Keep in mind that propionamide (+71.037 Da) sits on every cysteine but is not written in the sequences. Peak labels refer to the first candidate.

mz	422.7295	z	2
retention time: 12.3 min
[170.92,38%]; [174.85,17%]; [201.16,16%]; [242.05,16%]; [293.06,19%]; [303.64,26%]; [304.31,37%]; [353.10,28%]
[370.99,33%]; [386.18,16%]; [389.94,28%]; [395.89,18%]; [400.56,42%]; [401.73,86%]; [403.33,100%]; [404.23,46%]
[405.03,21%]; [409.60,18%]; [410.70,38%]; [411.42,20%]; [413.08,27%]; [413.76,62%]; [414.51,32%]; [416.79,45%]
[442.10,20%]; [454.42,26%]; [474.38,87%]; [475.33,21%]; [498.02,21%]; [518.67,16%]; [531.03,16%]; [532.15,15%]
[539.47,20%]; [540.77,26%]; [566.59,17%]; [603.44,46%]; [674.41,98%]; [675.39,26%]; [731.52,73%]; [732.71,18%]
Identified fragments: 304.31 = y2, 403.33 = y3, 413.76 = prec-H2O^2, 474.38 = y4, 475.33 = y4 13C, 603.44 = y5, 674.41 = y6, 675.39 = y6 13C, 731.52 = y7, 732.71 = y7 13C
Rank 1: LGAEAVER
Match probability: 0.99
Modified residues: none; Chemical formula: C35H61N11O13; Intensity explained: 41%; From protein: (4Fe-4S)-binding protein (CPZ25_012140, A0A4P9CB53); Residues: 279-286; Species: Eubacterium maltosivorans; Observed mass: 843.444 Da; Stretches of unproven order: E7-R8

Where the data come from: The sample was sourced from Eubacterium maltosivorans. Proteolysis: trypsin. The instrument was LTQ Orbitrap, and the fragmentation method was CID. Low-resolution MS/MS; allow 0.5 m/z on fragment masses.